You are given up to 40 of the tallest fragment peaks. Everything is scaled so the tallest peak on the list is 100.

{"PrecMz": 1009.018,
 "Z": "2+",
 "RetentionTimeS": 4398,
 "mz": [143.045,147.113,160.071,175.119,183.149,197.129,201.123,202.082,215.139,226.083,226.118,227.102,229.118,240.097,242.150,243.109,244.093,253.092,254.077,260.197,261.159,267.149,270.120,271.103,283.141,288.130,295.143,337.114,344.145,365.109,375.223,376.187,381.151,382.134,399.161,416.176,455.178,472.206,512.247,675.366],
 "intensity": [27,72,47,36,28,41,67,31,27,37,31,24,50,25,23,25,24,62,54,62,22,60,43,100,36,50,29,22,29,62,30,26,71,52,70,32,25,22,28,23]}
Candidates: {"[Formyl]-NQQLQDLDLFVNSVDLK": "45%", "[Formyl]-NQQLQDLDIFVNSVDIK": "45%"}
Observed mass: 2016.021 Da
Annotated peaks, taking the likeliest candidate: 143.045 b1 | 147.113 y1 | 201.123 internal-DL-CO | 202.082 internal-NS | 229.118 internal-DL | 242.150 internal-QL | 243.109 a2 | 244.093 internal-QD | 253.092 b2-H2O | 254.077 b2-NH3 | 260.197 y2 | 261.159 internal-LF | 271.103 b2 | 344.145 internal-DLD | 375.223 y3 | 376.187 internal-DLF | 381.151 b3-H2O | 382.134 b3-NH3 | 399.161 b3 | 416.176 internal-NSVD | 472.206 internal-QDLD | 512.247 b4 | 675.366 y6

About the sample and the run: Enzyme used for proteolysis: trypsin. Peptides were fragmented with HCD.